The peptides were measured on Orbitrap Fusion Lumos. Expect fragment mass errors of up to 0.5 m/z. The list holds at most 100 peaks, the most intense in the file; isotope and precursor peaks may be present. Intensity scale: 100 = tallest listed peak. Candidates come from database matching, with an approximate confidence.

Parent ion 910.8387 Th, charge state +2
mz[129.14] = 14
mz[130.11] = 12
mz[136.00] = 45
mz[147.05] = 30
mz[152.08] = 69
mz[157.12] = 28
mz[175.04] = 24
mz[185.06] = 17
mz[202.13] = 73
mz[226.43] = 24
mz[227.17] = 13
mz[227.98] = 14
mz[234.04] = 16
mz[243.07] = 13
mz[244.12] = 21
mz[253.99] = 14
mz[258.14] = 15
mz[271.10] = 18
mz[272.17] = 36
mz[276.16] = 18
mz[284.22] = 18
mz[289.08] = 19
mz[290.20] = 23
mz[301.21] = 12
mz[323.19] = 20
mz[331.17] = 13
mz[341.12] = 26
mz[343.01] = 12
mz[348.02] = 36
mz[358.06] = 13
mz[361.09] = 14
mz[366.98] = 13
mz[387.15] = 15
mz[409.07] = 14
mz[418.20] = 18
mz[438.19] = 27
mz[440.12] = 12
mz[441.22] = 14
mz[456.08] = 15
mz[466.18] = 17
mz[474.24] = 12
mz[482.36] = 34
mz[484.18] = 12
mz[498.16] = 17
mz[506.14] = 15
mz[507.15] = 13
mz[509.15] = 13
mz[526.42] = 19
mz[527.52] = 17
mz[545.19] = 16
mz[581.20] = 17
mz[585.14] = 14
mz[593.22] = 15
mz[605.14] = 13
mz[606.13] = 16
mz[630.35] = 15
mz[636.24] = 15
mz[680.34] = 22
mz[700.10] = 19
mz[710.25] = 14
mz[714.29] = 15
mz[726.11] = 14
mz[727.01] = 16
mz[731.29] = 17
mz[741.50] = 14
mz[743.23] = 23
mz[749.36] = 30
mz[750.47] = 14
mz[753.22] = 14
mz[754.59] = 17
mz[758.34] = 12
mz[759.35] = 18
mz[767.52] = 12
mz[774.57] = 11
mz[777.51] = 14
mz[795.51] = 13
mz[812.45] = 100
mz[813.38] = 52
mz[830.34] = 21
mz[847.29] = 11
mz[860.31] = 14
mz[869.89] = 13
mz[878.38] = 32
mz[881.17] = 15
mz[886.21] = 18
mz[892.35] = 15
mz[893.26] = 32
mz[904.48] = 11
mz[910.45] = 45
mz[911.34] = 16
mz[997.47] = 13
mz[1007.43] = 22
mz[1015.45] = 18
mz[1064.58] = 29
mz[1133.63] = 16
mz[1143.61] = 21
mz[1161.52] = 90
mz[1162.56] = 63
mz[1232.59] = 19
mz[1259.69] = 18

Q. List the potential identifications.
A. {"SNSSDAPGEES[+79.9663]SSETEK": 0.85, "SNSSDAPGEESS[+79.9663]SETEK": 0.10}
The fragments leave the site open.

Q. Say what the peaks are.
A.
| m/z | ion |
|---|---|
| 147.05 | y(1) +K |
| 276.16 | y(2) +E |
| 506.14 | y(4) +ET |
| 593.22 | y(5) +S |
| 680.34 | y(6) +S |
| 847.29 | y(7) +S[+79.9663] |
| 1259.69 | y(11) |
| 630.35 | y(11)++ |
| 202.13 | b(2) +SN |
| 289.08 | b(3) +S |
| 129.14 | y(1)-H2O |
| 258.14 | y(2)-H2O |
| 749.36 | y(7)-H3PO4 |
| 830.34 | y(7)-NH3 |
| 878.38 | y(8)-H3PO4 |
| 1007.43 | y(9)-H3PO4 |
| 1064.58 | y(10)-H3PO4 |
| 1161.52 | y(11)-H3PO4 |
| 1232.59 | y(12)-H3PO4 |
| 185.06 | b(2)-NH3 |
| 271.10 | b(3)-H2O |
| 272.17 | b(3)-NH3 |
| 358.06 | b(4)-H2O |
| 474.24 | b(5)-NH3 |
| 545.19 | b(6)-NH3 |
| 750.47 | y(7)-H3PO4 13C |